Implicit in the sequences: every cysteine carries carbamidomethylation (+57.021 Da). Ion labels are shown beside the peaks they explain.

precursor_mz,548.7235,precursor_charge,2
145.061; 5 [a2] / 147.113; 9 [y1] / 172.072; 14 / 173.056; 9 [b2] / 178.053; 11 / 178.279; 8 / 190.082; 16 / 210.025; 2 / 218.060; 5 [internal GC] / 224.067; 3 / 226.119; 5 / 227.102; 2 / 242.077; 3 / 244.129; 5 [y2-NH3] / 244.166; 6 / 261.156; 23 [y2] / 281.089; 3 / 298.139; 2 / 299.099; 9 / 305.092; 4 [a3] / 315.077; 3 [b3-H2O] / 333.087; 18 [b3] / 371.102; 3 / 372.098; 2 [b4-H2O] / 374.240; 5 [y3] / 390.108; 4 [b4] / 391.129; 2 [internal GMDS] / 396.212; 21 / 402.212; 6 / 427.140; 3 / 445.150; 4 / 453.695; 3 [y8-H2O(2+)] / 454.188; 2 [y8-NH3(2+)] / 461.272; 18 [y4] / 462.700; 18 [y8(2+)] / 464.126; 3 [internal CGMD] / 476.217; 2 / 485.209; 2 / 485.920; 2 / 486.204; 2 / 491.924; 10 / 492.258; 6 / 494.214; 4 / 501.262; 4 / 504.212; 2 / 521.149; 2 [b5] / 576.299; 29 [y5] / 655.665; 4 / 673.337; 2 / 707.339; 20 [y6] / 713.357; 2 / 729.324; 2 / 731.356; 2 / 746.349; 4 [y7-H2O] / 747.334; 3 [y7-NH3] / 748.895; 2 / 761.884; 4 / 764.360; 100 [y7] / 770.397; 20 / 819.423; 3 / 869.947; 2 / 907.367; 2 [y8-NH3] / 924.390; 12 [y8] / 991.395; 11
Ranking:
* DGCGMDSLNK, probability 99%
Modifications: only the fixed ones
Calculated monoisotopic mass: 1095.4325 Da
Matched intensity: 60%
From protein: F-box/LRR-repeat protein 4 (FBXL4, Q9UKA2)
Protein's organism: Homo sapiens
Observed mass: 1095.432 Da

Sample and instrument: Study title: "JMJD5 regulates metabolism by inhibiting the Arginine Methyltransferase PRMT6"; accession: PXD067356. Organisms in this study: Homo sapiens and Mus musculus. The study asks how the dioxygenase JMJD5 acts on its targets and identifies arginine hydroxylation of ISY1, which then inhibits PRMT6. These runs analyse ISY1 in the presence of wild-type or catalytically dead JMJD5, in triplicate, presumably to detect the JMJD5-dependent hydroxylation. Experimental condition: genotype: JMJD5 wild type. Digestion: trypsin. Setup: Orbitrap Fusion Lumos, HCD.